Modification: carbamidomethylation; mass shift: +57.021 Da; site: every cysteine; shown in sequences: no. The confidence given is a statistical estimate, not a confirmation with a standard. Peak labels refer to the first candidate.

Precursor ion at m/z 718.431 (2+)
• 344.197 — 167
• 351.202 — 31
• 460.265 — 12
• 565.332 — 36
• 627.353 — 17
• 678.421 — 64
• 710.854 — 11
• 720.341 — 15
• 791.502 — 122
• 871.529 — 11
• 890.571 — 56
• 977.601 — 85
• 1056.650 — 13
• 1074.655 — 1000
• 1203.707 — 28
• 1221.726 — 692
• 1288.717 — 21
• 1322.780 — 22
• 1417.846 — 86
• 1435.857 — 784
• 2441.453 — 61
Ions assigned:
* 344.197 = b3-H2O
* 351.202 = y3
* 565.332 = y4
* 627.353 = b6-H2O
* 678.421 = y5
* 791.502 = y6
* 871.529 = b8
* 890.571 = y7
* 977.601 = y8
* 1056.650 = y9-H2O
* 1074.655 = y9
* 1203.707 = y10-H2O
* 1221.726 = y10
* 1322.780 = y11
* 1435.857 = p
Proposed peptide: ITFPSVILK[hydroxyisobutyryl]GFK
How sure: 90%
Modified residues: hydroxyisobutyrylation on K9
Formula: C71H114N14O17
Calculated monoisotopic mass: 1434.8486 Da
Intensity explained: 94%
Bond coverage: 9 of 11
From protein: NADH dehydrogenase [ubiquinone] 1 beta subcomplex subunit 3 (Ndufb3, Q9CQZ6)
Protein's organism: Mus musculus
Termini: one end was not made by the enzyme
Order not fixed by the main ion series: G10-K12

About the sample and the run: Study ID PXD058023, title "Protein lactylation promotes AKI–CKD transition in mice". The sample under study is from Mus musculus. Conditions of this sample: material: kidney. The protein sample was treated with trypsin for digestion. The peptides were measured on timsTOF Pro. Processing: isotope clusters collapsed and converted to charge 1; other peaks left as measured.